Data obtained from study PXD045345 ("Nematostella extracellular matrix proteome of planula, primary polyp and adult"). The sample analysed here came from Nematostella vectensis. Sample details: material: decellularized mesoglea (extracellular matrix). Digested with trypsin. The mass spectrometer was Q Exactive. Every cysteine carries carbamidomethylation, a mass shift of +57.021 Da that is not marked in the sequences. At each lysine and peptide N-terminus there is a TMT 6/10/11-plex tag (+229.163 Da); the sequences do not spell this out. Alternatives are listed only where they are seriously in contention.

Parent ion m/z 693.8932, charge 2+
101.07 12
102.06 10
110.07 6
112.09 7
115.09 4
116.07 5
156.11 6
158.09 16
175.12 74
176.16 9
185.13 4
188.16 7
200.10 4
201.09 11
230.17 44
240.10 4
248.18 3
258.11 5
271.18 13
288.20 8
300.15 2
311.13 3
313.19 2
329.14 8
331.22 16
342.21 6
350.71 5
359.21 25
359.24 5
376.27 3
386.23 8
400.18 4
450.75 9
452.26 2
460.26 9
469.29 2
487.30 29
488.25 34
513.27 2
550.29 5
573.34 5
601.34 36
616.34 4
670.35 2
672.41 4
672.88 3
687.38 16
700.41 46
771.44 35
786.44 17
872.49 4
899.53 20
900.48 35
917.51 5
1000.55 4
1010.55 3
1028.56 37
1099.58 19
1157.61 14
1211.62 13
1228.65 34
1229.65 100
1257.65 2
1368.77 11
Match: EELVAEQALR - 0.99
Mods: only the fixed ones; Calculated monoisotopic mass: 1385.7717 Da; Precursor mass error: +0.1 ppm; Backbone bonds with an ion: 9 of 9; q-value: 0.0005; Observed mass: 1385.772 Da; Order not shown by the fragments: none
Annotated peaks:
immonium Q	101.07
immonium E	102.06
immonium R-NH3	112.09
y1-NH3	158.09
y1	175.12
AL internal	185.13
QA internal	200.10
AE internal	201.09
intact tag	230.17
EQ-H2O internal	240.10
EQ internal	258.11
y2-NH3	271.18
y2	288.20
VAE internal	300.15
AEQ-H2O internal	311.13
QAL internal	313.19
AEQ internal	329.14
a1	331.22
y3-NH3	342.21
b1	359.21
y3	359.24
AEQA internal	400.18
a2	460.26
y4-H2O	469.29
y4	487.30
b2	488.25
a3	573.34
b3	601.34
y5	616.34
y6-NH3	670.35
a4	672.41
y6	687.38
b4	700.41
b5	771.44
y7	786.44
a6	872.49
y8	899.53
b6	900.48
b8	1099.58